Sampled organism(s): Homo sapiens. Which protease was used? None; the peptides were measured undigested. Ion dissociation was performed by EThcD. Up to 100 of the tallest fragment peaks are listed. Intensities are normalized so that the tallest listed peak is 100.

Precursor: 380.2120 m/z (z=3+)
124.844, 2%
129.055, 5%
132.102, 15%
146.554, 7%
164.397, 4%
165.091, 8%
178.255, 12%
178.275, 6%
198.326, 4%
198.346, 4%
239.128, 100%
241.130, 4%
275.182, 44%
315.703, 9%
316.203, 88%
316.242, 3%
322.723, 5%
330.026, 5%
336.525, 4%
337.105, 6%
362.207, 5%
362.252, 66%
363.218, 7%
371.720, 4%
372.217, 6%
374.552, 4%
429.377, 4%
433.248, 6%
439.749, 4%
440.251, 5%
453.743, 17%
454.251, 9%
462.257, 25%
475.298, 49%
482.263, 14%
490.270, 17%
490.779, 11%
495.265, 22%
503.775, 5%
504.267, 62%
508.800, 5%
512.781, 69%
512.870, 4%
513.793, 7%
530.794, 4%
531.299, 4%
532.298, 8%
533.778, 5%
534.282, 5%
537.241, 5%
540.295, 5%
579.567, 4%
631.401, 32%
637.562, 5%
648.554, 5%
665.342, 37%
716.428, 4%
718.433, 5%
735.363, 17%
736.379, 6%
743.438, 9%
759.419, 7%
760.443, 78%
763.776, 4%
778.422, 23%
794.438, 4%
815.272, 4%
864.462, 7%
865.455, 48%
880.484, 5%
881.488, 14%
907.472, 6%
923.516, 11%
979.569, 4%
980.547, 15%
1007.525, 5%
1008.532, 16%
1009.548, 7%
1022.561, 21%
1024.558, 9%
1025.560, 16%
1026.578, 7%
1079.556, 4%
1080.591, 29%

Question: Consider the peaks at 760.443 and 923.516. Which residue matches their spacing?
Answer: Gap of 163.073 observed, consistent with residue mass 163.063 for tyrosine (Y).

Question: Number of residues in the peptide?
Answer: 9 residues in total.

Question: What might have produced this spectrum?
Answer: TRSLREYTL
Chance of being right: 99%
Next best: none close

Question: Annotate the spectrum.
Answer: 316.20 = c5²⁺ | 760.44 = c6 | 512.78 = c8²⁺ | 504.27 = b8²⁺ | 475.30 = c4 | 865.46 = z7 | 275.18 = c2 | 665.34 = z5 | 631.40 = c5 | 462.26 = c7²⁺ | 778.42 = z6 | 495.27 = b8-H2O²⁺ | 1022.56 = z8+H | 453.74 = b7²⁺ | 132.10 = y1 | 923.52 = c7 | 1024.56 = c8 | 372.22 = b6²⁺ | 1007.53 = b8 | 241.13 = b2-NH3 | 794.44 = y6

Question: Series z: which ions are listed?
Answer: z5, z6 and z7.

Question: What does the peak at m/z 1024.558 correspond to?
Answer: Identity of m/z 1024.558: c8 - the first 8 residues (TRSLREYT), charge 1+.

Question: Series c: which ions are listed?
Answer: c2, c4, c5, c6, c7 and c8.

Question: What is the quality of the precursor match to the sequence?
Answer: From the calculated m/z, 380.2120, an error of 0.0 ppm follows.